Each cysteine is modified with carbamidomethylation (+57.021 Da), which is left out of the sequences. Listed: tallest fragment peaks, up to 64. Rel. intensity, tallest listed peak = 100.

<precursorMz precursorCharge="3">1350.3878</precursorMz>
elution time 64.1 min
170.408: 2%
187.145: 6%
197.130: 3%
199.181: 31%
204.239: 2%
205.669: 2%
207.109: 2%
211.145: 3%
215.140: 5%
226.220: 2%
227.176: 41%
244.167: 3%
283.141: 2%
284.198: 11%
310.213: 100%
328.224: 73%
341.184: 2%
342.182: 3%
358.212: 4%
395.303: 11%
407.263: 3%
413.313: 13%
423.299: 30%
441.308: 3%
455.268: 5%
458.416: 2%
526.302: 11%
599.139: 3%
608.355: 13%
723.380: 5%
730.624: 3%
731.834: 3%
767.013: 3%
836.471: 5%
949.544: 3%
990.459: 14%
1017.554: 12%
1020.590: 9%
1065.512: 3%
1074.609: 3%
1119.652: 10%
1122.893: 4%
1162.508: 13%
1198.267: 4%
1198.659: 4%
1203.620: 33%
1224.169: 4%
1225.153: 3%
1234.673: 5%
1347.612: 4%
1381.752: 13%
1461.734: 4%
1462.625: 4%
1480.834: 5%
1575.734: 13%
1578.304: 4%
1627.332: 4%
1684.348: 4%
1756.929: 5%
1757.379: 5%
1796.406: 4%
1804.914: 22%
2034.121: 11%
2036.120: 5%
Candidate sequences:
#1 IITIPPFLAYGEDGDGKDIPGQASLVFDVALLDLHNPK, 0.90
Calculated mass: 4048.1197 Da
Cleavages seen: 16 of 37
From protein: Peptidyl-prolyl cis-trans isomerase FKBP9 (FKBP9, O95302)
Location: 220-257
Species: Homo sapiens
Annotated peaks:
| m/z | ion |
|---|---|
| 310.213 | b3-H2O+ |
| 328.224 | b3+ |
| 227.176 | b2+ |
| 199.181 | a2+ |
| 423.299 | b4-H2O+ |
| 1804.914 | y34++ |
| 608.355 | y5+ |
| 1381.752 | y12+ |
| 413.313 | a4+ |
| 1017.554 | y19++ |
| 284.198 | int VAL |
| 2034.121 | y19+ |
| 526.302 | int PPFLA |
| 1119.652 | y10+ |
| 1020.590 | y9+ |
| 187.145 | int IT-CO |
| 1234.673 | y11+ |
| 1480.834 | y13+ |
| 836.471 | y7+ |
| 455.268 | int IPPF |
| 723.380 | y6+ |
| 215.140 | int IT |
| 1796.406 | y34-NH3++ |
| 358.212 | y3+ |
| 1224.169 | y23++ |
| 441.308 | b4+ |
| 949.544 | y8+ |
| 342.182 | int PPF |
| 211.145 | int IP |
| 244.167 | y2+ |
| 197.130 | int IT-H2O |
| 283.141 | int PGQ |
| 341.184 | y3-NH3+ |

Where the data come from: The biological source of the sample is Homo sapiens. The peptides come from proteins digested with trypsin. Fragmentation was carried out by HCD.